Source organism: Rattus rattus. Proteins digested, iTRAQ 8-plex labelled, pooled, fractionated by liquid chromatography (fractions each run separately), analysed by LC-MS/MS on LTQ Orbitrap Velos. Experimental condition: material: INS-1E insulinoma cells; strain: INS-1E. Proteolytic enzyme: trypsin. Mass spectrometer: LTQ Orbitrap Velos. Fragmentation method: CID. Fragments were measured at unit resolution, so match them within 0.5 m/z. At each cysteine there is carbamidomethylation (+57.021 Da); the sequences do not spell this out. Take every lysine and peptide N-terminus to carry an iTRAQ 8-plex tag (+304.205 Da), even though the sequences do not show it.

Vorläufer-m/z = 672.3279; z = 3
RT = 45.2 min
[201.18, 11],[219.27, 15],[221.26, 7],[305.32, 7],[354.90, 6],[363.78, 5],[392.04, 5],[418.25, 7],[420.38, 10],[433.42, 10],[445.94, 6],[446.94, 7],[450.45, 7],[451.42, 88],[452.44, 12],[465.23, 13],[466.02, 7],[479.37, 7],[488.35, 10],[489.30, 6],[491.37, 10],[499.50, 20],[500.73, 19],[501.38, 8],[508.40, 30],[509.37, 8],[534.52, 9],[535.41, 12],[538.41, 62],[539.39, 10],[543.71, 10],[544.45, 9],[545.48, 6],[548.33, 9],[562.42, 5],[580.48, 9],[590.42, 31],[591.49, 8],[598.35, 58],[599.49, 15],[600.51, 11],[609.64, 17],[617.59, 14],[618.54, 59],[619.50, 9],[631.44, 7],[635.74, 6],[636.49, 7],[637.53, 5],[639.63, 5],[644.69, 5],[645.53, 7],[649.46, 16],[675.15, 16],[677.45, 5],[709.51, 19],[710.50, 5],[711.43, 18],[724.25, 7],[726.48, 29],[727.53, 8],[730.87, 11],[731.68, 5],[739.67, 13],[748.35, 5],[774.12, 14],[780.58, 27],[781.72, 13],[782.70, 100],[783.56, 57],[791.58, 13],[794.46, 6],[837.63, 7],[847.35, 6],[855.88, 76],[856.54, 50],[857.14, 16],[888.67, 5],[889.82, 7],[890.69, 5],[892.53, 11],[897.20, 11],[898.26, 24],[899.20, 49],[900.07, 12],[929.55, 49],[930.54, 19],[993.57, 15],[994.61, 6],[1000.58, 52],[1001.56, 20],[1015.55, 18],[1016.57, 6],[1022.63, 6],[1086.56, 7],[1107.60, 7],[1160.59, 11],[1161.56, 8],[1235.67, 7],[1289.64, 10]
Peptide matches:
1. QDYAFACEQM[Oxidation]K | confident
Elemental formula: C73[13C]14H135N21[15N]2O27S2; Theoretical neutral mass: 2013.9750 Da; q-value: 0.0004; Order not fixed by the main ion series: Q1-D2
Annotated peaks: 363.78 (y3²⁺), 433.42 (b1 or y1-H2O), 451.42 (y1), 452.44 (y1 M+1), 465.23 (b5²⁺), 499.50 (y5-H2O²⁺), 508.40 (y5²⁺), 543.71 (y6²⁺), 548.33 (b2), 598.35 (y2), 599.49 (y2 M+1), 617.59 (y7²⁺), 636.49 (b8-H2O²⁺), 645.53 (b8²⁺), 709.51 (b9²⁺ or y3-NH3), 711.43 (b3), 726.48 (y3), 727.53 (y3 M+1), 774.12 (b10-H2O²⁺), 929.55 (b5), 930.54 (b5 M+1), 1000.58 (b6), 1001.56 (b6 M+1), 1015.55 (y5), 1016.57 (y5 M+1), 1086.56 (y6), 1160.59 (b7), 1161.56 (b7 M+1), 1289.64 (b8)